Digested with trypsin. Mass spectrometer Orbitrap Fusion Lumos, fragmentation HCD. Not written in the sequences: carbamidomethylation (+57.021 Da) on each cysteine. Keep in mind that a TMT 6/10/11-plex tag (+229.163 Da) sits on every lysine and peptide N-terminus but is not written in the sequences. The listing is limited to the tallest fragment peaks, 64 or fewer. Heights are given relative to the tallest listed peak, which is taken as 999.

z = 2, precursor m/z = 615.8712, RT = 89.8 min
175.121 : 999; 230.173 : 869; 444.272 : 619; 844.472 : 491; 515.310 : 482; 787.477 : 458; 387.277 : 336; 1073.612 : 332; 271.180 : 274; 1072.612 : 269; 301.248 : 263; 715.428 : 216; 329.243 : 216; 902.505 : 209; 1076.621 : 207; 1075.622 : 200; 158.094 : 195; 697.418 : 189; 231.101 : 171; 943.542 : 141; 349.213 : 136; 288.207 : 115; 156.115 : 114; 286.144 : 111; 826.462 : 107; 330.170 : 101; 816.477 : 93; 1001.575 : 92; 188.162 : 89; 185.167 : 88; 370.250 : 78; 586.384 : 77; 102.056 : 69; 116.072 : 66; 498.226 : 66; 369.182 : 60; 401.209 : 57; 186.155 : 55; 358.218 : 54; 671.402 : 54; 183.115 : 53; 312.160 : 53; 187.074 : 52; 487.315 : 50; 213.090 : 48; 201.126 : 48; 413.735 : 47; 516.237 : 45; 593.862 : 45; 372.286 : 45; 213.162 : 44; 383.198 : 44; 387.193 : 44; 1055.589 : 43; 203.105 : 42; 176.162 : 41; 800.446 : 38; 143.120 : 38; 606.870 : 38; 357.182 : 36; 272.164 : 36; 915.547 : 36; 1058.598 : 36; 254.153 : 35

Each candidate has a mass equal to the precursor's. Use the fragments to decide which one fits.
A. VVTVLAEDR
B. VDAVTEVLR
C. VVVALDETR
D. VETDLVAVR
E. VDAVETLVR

Final answer: B, VDAVTEVLR. Series b and y, matched ions: 3 for A, 11 for B, 3 for C, 3 for D and 8 for E.

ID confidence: 99%
Annotation: 175.121: y1 +R, 288.207: y2 +L, 387.277: y3 +V, 787.477: y7, 902.505: y8 +D, 329.243: b1 +V, 444.272: b2 +D, 515.310: b3 +A, 715.428: b5 +VT, 844.472: b6 +E, 943.542: b7 +V, 158.094: y1-NH3, 271.180: y2-NH3, 370.250: y3-NH3, 697.418: b5-H2O, 826.462: b6-H2O, 301.248: a1, 487.315: a3, 816.477: a6, 915.547: a7, 606.870: precursor-H2O²⁺, 183.115: internal-VT-H2O, 185.167: internal-VL-CO, 187.074: internal-DA, 201.126: internal-VT, 203.105: internal-TE-CO, 213.090: internal-TE-H2O, 213.162: internal-VL, 231.101: internal-TE, 254.153: internal-AVT-H2O, 272.164: internal-AVT, 286.144: internal-DAV, 312.160: internal-VTE-H2O, 330.170: internal-VTE, 387.193: internal-DAVT, 401.209: internal-AVTE, 102.056: imm(E), 230.173: whole tag